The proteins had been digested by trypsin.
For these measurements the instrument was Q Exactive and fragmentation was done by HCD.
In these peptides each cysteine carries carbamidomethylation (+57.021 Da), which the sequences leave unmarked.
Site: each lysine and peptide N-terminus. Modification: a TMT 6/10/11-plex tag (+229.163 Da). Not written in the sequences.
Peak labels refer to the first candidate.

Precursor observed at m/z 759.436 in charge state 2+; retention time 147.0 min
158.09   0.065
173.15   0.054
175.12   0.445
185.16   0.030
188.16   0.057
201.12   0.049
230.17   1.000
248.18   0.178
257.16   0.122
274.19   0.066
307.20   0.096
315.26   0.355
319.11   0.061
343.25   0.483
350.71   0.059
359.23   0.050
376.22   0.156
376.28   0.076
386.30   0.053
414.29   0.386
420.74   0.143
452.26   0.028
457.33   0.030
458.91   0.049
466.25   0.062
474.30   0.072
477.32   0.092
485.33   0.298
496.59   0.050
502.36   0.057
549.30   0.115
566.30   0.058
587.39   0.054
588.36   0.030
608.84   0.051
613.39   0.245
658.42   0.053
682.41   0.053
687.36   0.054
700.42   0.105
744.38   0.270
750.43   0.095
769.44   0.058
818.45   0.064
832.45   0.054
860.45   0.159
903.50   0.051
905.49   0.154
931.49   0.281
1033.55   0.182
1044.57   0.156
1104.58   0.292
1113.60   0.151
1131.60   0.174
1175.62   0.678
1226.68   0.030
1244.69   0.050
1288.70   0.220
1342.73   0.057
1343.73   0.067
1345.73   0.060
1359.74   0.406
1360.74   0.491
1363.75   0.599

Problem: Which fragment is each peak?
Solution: 175.12 = y(1) +R | 274.19 = y(2) +V | 474.30 = y(4) +SL | 587.39 = y(5) +L | 658.42 = y(6) +A | 818.45 = y(7) +C | 905.49 = y(8) +S | 1033.55 = y(9) +Q | 1104.58 = y(10) +A | 1175.62 = y(11) +A | 343.25 = b(1) +L | 414.29 = b(2) +A | 485.33 = b(3) +A | 613.39 = b(4) +Q | 700.42 = b(5) +S | 860.45 = b(6) +C | 931.49 = b(7) +A | 1044.57 = b(8) +L | 1131.60 = b(9) +S | 1244.69 = b(10) +L | 158.09 = y(1)-NH3 | 257.16 = y(2)-NH3 | 682.41 = b(5)-H2O | 1113.60 = b(9)-H2O | 1226.68 = b(10)-H2O | 315.26 = a(1) | 386.30 = a(2) | 457.33 = a(3) | 832.45 = a(6) | 903.50 = a(7) | 750.43 = precursor-H2O^2+ | 201.12 = internal-LS | 319.11 = internal-SCA | 230.17 = intact tag

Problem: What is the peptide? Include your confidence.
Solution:
* LAAQSCALSLVR: 0.99

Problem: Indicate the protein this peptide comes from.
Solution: ATP-dependent RNA helicase A (DHX9, Q08211), residues 237 to 248.

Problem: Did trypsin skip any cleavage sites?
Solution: Missed cleavages: none.